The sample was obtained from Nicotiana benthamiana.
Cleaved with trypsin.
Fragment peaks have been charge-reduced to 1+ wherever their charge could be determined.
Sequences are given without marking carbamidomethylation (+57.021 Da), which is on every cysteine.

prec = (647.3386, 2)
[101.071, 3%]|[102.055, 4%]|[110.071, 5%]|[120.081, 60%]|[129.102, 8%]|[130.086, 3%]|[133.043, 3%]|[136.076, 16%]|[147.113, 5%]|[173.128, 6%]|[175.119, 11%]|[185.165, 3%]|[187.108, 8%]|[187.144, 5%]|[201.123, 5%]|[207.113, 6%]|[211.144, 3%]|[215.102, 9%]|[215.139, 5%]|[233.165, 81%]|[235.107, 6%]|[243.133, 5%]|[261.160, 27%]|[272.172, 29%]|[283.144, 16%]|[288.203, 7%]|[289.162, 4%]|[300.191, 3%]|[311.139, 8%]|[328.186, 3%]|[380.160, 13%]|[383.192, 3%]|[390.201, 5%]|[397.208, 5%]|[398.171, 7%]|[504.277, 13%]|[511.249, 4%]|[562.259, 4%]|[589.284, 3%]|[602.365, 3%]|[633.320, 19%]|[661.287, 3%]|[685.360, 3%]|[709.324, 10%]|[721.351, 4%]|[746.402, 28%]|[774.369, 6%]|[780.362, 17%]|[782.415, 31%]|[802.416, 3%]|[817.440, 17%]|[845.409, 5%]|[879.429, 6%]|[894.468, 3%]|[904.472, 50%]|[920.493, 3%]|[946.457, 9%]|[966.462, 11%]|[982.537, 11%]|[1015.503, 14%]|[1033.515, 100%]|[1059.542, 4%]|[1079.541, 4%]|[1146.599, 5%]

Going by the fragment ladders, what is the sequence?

Taking the precursor at m/z 647.3386 with its charge of 2+, we get a neutral mass of 1292.663 Da.

y series, C-terminal residue first, counted from water plus a proton (19.018):
y1 175.119: +156.101 = R
y2 288.203: +113.084 = L/I
y4 504.277: +216.074 = a mass that would fit D + T, or E + S
y5 633.320: +129.043 = E
y6 746.402: +113.082 = L/I
y7 817.440: +71.038 = A
y8 904.472: +87.032 = S
y9 1033.515: +129.043 = E
y10 1146.599: +113.084 = L/I
What remains between the final y ion and the whole peptide (MH+)? 147.07 = F

b fragments, read from the N-terminus, starting with one proton (1.007):
b2 261.160: +260.153 = a mass that would fit F + L/I
b3 390.201: +129.041 = E

Partial sequence: FLESALE[216.074 Da]LR. Mass does not tell L from I, so L stands for either.

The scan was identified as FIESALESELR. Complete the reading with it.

216.074 Da is SE, whose residues add up to 216.075.
Total: 1292.661 Da calculated, 1292.663 Da from the precursor.

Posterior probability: 99%
Fragment matches:
* 102.06 = E immonium
* 120.08 = F immonium
* 175.12 = y1
* 215.14 = int(IE-CO)
* 233.17 = a2
* 243.13 = int(IE)
* 261.16 = b2
* 288.20 = y2
* 390.20 = b3
* 504.28 = y4
* 633.32 = y5
* 746.40 = y6
* 817.44 = y7
* 904.47 = y8
* 1015.50 = y9-H2O
* 1033.52 = y9
* 1146.60 = y10